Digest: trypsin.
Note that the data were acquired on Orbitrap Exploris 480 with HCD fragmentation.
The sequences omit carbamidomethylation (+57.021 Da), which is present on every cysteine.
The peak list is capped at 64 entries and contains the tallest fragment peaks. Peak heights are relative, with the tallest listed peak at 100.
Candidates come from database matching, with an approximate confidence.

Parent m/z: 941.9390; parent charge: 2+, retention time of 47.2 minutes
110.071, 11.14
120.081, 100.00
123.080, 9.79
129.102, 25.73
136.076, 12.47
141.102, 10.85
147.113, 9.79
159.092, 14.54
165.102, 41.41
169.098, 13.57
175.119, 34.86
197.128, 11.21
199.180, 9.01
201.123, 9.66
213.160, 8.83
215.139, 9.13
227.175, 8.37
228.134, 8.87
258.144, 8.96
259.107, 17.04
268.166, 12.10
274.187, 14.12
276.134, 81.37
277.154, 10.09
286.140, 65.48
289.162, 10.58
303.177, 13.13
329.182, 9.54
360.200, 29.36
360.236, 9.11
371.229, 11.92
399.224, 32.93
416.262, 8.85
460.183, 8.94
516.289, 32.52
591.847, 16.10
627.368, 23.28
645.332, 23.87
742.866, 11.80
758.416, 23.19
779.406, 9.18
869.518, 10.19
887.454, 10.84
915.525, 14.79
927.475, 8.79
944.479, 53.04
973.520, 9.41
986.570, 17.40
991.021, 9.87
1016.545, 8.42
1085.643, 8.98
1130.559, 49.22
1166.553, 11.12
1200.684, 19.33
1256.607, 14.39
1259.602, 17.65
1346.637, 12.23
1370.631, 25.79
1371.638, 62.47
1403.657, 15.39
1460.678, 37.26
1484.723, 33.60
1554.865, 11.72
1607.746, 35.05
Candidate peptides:
  FQFGGSEWGELEGVANR: 0.99
Molecular formula: C84H119N23O27
Calculated mass: 1881.8646 Da
Precursor mass error: -0.6 ppm
Intensity explained: 46%
Bond coverage: 14 of 16
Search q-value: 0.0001
Peaks accounted for:
m/z 120.081: immonium F
m/z 159.092: immonium W
m/z 175.119: y1
m/z 228.134: internal-GVA
m/z 259.107: b2-NH3
m/z 276.134: b2
m/z 289.162: y2
m/z 360.200: y3
m/z 460.183: internal-GSEW
m/z 516.289: y5
m/z 645.332: y6
m/z 758.416: y7
m/z 887.454: y8
m/z 944.479: y9
m/z 1130.559: y10
m/z 1259.602: y11
m/z 1346.637: y12
m/z 1403.657: y13
m/z 1460.678: y14
m/z 1607.746: y15
Likely also present: GDIIIDGGNTFFQDTIR (2+, m/z 941.47): b3 286.140, b4 399.224, y6 779.406, y12 1370.631